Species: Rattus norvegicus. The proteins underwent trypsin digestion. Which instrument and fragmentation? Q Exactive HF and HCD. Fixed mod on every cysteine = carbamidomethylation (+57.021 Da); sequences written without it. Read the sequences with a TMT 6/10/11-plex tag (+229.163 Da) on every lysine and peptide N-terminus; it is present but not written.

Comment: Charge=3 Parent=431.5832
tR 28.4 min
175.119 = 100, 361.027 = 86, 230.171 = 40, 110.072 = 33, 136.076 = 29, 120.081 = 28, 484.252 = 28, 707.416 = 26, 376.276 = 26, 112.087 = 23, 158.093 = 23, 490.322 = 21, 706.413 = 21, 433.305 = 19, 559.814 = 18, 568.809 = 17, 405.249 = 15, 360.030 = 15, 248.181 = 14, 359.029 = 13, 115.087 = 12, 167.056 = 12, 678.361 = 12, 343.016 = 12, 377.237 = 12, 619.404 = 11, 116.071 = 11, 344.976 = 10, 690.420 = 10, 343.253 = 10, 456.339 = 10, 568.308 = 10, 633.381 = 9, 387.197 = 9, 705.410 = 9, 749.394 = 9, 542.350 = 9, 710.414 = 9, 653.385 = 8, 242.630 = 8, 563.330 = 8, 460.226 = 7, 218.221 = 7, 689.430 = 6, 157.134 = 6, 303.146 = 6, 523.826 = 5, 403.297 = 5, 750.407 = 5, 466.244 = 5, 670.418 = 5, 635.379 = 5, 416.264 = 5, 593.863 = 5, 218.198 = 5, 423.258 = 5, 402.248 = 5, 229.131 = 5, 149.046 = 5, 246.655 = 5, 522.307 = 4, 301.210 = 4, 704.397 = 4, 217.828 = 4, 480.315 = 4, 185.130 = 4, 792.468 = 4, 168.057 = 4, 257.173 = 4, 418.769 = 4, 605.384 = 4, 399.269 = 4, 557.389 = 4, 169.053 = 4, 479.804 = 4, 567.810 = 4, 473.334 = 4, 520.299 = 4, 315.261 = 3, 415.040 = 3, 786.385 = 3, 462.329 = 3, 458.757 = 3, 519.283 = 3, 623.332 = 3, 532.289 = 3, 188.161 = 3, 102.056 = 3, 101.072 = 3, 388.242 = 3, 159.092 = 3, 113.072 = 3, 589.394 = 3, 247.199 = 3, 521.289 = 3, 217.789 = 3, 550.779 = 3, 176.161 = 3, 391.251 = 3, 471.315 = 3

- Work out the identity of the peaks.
  175.119: y1
230.171: tag ion
136.076: Imm-Y
120.081: Imm-F
484.252: y4
112.087: Imm-R-17
158.093: y1-17
490.322: b2
559.814: b7^2
405.249: b4^2
377.237: b1
387.197: y3
653.385: b3
242.630: y4^2
466.244: y4-18
635.379: b3-18
792.468: b4-17
786.385: y6-17
462.329: a2
458.757: y7^2
623.332: y5-17

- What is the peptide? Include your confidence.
  1) FIYRPPDR, 0.98